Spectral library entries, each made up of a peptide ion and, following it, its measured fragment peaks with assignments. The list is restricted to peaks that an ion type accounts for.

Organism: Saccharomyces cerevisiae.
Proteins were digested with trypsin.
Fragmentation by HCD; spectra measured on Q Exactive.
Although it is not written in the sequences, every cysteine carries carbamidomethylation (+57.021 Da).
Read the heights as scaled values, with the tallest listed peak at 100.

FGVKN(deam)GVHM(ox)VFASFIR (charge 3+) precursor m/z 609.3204
175.12   37% y1
205.10   32% b2
400.22   17% int. GVKN(deam)
420.72   81% b8++
494.24   69% b9++
522.30   18% y4
543.78   28% b10++
547.29   15% b5
560.29   16% y15+++
562.29   24% y9++
587.99   77% parent-CH4SO+++
593.34   49% y5
603.31   15% parent-H2O+++
640.33   21% y11++
665.85   31% y12-CH4SO++
697.84   19% y12++
703.38   29% b7
740.41   100% y6
761.90   24% y13++
839.48   74% y7
922.51   33% y8-CH4SO
986.51   21% y8
Reliability: confident